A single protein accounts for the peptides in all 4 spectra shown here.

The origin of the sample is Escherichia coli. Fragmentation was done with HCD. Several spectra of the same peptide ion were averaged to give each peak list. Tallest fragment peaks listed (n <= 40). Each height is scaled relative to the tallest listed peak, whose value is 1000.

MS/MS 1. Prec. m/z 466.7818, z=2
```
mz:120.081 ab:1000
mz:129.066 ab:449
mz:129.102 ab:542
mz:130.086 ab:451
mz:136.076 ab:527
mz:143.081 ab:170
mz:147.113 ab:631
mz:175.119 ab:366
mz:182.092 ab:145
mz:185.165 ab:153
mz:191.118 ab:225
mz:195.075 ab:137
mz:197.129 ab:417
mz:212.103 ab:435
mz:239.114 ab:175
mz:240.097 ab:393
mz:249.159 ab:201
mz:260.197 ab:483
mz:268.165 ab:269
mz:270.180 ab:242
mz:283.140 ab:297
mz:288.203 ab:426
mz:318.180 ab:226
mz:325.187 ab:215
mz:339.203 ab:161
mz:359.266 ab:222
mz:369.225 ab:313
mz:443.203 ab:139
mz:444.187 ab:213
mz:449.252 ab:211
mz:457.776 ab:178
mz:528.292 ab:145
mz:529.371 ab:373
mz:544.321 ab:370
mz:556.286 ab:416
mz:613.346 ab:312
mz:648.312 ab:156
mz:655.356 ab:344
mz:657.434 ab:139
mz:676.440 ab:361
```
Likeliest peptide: QQFGLVLK
Probability correct: 99%
Not ruled out: n/a
Interpreted peaks: 120.081 = imm. F, 129.102 = y1-H2O, 130.086 = y1-NH3, 147.113 = y1, 239.114 = b2-H2O, 240.097 = b2-NH3, 260.197 = y2, 270.180 = internal-GLV, 318.180 = internal-FGL, 359.266 = y3, 443.203 = b4-H2O, 444.187 = b4-NH3, 457.776 = p-H2O++, 529.371 = y5, 556.286 = b5-H2O, 655.356 = b6-H2O, 676.440 = y6

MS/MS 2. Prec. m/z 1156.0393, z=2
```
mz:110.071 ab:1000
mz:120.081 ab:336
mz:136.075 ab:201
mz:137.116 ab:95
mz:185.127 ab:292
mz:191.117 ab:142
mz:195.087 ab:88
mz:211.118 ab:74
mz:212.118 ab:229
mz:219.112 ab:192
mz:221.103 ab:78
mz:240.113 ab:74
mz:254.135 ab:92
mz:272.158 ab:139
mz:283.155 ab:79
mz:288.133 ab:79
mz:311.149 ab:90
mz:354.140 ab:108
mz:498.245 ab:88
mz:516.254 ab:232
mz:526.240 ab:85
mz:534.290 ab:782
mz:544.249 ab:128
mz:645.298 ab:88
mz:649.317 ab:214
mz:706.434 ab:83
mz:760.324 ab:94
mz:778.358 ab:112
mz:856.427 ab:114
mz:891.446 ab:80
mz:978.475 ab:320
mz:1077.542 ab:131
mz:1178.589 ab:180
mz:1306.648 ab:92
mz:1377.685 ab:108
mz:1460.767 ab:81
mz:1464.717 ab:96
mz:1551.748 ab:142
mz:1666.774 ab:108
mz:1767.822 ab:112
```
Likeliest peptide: FASTHTDSSAQTVSLEDYVSR[Label:13C(6)15N(4)]
Probability correct: 99%
Not ruled out: n/a
Interpreted peaks: 110.071 = imm. H, 120.081 = imm. F, 136.075 = imm. Y, 185.127 = y1, 191.117 = a2, 219.112 = b2, 272.158 = y2, 288.133 = b3-H2O, 354.140 = internal-HTD, 516.254 = a5, 526.240 = b5-H2O, 534.290 = y4, 544.249 = b5, 645.298 = b6, 649.317 = y5, 760.324 = b7, 778.358 = y6, 891.446 = y7, 978.475 = y8, 1077.542 = y9, 1178.589 = y10, 1306.648 = y11, 1377.685 = y12, 1464.717 = y13, 1551.748 = y14, 1666.774 = y15, 1767.822 = y16

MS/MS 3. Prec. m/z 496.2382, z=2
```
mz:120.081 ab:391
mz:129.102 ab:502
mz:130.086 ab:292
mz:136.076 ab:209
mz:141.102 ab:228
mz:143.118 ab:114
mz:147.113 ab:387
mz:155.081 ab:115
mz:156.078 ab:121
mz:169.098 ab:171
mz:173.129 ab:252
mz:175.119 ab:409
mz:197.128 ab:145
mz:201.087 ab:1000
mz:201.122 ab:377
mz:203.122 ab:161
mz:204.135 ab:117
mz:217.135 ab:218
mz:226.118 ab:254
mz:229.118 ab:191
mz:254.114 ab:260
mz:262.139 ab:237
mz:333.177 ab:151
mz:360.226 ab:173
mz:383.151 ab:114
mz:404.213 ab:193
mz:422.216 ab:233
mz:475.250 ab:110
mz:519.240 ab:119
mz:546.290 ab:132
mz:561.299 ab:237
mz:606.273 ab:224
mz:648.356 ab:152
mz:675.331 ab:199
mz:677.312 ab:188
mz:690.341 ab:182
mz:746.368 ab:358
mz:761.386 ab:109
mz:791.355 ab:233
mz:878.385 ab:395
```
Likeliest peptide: ISNASDAADK
Probability correct: 99%
Not ruled out: n/a
Interpreted peaks: 129.102 = y1-H2O, 130.086 = y1-NH3, 147.113 = y1, 173.129 = a2, 201.122 = b2, 262.139 = y2, 333.177 = y3, 404.213 = y4, 519.240 = y5, 606.273 = y6, 677.312 = y7, 791.355 = y8, 878.385 = y9

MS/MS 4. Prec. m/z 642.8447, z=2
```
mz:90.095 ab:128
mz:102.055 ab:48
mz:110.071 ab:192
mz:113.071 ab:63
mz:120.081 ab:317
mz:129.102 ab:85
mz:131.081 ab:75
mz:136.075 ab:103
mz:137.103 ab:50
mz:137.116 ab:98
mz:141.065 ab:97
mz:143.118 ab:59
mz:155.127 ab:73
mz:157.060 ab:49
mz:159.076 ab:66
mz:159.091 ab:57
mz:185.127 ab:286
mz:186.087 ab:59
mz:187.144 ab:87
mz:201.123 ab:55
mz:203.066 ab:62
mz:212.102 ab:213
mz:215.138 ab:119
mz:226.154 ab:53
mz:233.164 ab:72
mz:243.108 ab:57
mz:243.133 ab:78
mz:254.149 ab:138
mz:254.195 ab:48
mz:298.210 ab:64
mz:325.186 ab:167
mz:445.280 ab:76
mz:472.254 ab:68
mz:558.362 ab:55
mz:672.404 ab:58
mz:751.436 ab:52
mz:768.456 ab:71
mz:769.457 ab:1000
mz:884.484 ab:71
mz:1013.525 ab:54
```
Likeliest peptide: GTLEDPNLFIR[Label:13C(6)15N(4)]
Probability correct: 99%
Not ruled out: n/a
Interpreted peaks: 102.055 = imm. E, 120.081 = imm. F, 131.081 = a2, 141.065 = b2-H2O, 159.076 = b2, 185.127 = y1, 187.144 = internal-TL-CO, 212.102 = internal-PN, 215.138 = internal-TL, 243.133 = internal-LE, 254.149 = b3-H2O, 298.210 = y2, 325.186 = internal-PNL, 445.280 = y3, 472.254 = internal-PNLF, 558.362 = y4, 672.404 = y5, 769.457 = y6, 884.484 = y7, 1013.525 = y8

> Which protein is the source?
Chaperone protein HtpG (htpG, P0A6Z3).

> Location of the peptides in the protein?
ISNASDAADK (36-45), QQFGLVLK (376-383), FASTHTDSSAQTVSLEDYVSR (402-422), GTLEDPNLFIR (606-616).

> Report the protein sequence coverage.
Of 624 residues, they cover 50 (8%).